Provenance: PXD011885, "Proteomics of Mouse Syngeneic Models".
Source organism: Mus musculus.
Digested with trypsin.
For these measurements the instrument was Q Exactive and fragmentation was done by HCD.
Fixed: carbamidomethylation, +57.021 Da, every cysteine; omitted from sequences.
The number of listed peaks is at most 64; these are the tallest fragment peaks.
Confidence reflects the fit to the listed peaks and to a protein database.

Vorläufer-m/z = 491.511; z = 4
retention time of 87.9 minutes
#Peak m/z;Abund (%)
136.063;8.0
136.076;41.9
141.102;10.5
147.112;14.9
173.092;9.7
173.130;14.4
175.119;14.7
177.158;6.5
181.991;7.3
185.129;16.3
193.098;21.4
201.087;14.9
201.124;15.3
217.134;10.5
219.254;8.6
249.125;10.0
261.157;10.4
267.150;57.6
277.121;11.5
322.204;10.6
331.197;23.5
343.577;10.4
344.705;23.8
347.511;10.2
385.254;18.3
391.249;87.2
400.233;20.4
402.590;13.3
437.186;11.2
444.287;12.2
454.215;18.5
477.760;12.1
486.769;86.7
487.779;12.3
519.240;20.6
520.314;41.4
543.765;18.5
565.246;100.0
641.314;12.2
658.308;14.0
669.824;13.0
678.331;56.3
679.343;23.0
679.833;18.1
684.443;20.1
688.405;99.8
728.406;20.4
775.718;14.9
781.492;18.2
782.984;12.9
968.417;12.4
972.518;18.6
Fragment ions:
| m/z | ion |
|---|---|
| 147.11 | y1 +K |
| 331.20 | y3 +PS |
| 728.41 | y6 +FHL |
| 972.52 | y8 +PF |
| 486.77 | y8(2+) |
| 437.19 | b4 |
| 565.25 | b5 +Q |
| 678.33 | b6 +L |
| 477.76 | y8-H2O(2+) |
Assignment: NHQGQLIAEPFFHLPSK [confident, 99%]
Modified residues: none; Chemical formula: C91H135N25O24; Calculated monoisotopic mass: 1962.0112 Da; Intensity explained: 28%; Cleavages seen: 7 of 16; Protein: Protein polybromo-1 (Pbrm1, Q8BSQ9); Location: 398-414; Observed mass: 1962.015 Da; Stretches of unproven order: N1-G4, I7-E9, P10-F11, F12-L14, P15-S16